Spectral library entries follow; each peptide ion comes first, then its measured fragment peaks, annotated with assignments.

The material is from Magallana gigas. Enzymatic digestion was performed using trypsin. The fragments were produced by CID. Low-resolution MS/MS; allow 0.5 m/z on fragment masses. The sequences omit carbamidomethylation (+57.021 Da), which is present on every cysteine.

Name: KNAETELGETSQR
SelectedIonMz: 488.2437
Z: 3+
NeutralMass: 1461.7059
m/e	height	annotation
175.18	80	y1
187.11	120
301.61	84
303.24	118	y2
328.20	70	b6-H2O 2+
330.19	293	y6-H2O 2+
330.83	119
337.26	101	b6 2+
339.26	65	y6 2+
379.78	183
385.43	69
386.91	254	y7-H2O 2+
388.33	636
390.29	316	y3
393.91	422	b7 2+
395.98	283	y7 2+
403.34	78
413.41	97	b8-H2O 2+
422.38	548	b8 2+
426.12	450
431.85	523
443.23	94	b4
444.43	84
453.50	60
465.68	59
467.94	81
470.51	265
471.22	73
472.98	141
473.98	57
476.43	999
477.69	180
479.10	690
479.88	172
481.83	82
528.49	179	b10-H2O 2+
532.25	150
537.45	493	b10 2+
544.34	62	b5
571.96	78	b11-H2O 2+
572.99	197
602.29	154
603.21	67
620.33	285	y5
636.30	60
638.46	798
639.36	296
645.01	152	b12 2+
647.31	432
648.38	100
659.16	705
660.19	147
673.34	608	b6
674.42	262	b6 isotope
675.46	81
677.37	433	y6
678.40	77	y6 isotope
775.45	129
786.41	294	b7
787.53	111	b7 isotope
801.37	70
843.53	73	b8
844.50	66
862.40	71
Confidence: very high, 99%

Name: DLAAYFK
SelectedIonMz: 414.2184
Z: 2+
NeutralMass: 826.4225
m/e	height	annotation
183.15	14
201.12	320	a2
229.18	264	b2
244.24	17
258.19	12
282.20	20	b3-H2O
286.26	14
294.22	38	y2
296.27	11
300.16	91	b3
301.23	24
324.19	13
327.11	13
353.37	12
354.17	216	b4-NH3
356.58	16
357.35	15
364.85	10
368.30	14
369.33	12
370.23	16
371.27	37	b4
378.31	11
379.30	12
386.29	22
391.61	16
395.43	13
396.25	127
397.25	59
399.08	12
400.00	13
402.30	16
405.30	331	parent-H2O 2+
406.25	11
407.61	10
408.38	10
457.29	55	y3
471.25	11
504.32	14
528.27	187	y4
533.98	19
541.38	25
542.38	10
584.19	12
599.32	999	y5
600.33	43	y5 isotope
681.31	12
696.35	16
Confidence: very high, 99%

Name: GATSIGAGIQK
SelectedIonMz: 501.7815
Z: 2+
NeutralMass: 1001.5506
m/e	height	annotation
175.11	22
214.10	13
228.12	13
242.21	22
289.21	29	a4
299.17	16
371.22	66	y3-NH3
372.25	20	y3-NH3 isotope
387.69	61
388.46	33
394.33	20
400.30	20
401.38	20
402.31	18
404.26	17
412.28	58	b5-H2O
413.34	14	b5-H2O isotope
428.96	17
430.28	57	b5
437.58	35
438.31	21
442.39	17
444.43	13
445.33	36	y4
459.58	19
466.42	23
469.01	16
470.01	13
470.86	19
474.39	16
475.46	19
480.47	19
481.26	18
483.48	97
484.33	110
485.36	27
486.36	14
487.37	20
489.79	31
492.54	999	parent-H2O 2+
493.27	249
494.61	19
516.22	31
540.22	13
545.42	17
558.25	16
573.32	169	y6
574.31	38	y6 isotope
601.18	14
614.34	114
615.32	45	b8
657.58	18
686.47	29	y7
728.44	13
761.37	206
762.38	71
773.43	26	y8
774.33	38
775.39	19
776.40	12
789.37	52
790.42	21
829.45	14
856.47	25
Confidence: very high, 99%

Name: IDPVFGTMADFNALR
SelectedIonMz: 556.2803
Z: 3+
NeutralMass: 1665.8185
m/e	height	annotation
229.10	273	b2
288.25	105	y2
359.34	139
403.70	132	y7 2+
422.32	165
425.30	210	b4
431.33	146	b8 2+
466.72	265	b9 2+
469.32	219	y8 2+
473.27	242	y4
474.38	110
476.20	120
480.39	172
519.54	172
520.31	113
521.19	139
524.02	95
528.25	102
529.31	93
534.77	150
535.43	186
537.33	96
538.29	303
539.24	267
540.00	189
541.23	149
543.54	153
544.43	428
545.18	163
546.69	275
547.43	309
548.35	352	y10 2+
549.56	111
572.30	429	b5
603.03	99
611.16	109
612.89	190
620.38	262	y5
621.68	441	y11 2+
622.32	256
623.33	102
625.75	119
626.59	201
629.23	207	b6
632.16	175
641.51	96
652.57	91
679.56	97
690.41	254	b13 2+
702.09	196
704.13	138
710.98	741
712.19	239
713.12	97
718.74	288
719.71	999	y13 2+
720.36	331
721.44	161
730.39	186	b7
735.36	523	y6
736.40	125	y6 isotope
746.70	119
806.41	319	y7
861.33	149	b8
Confidence: very high, 99%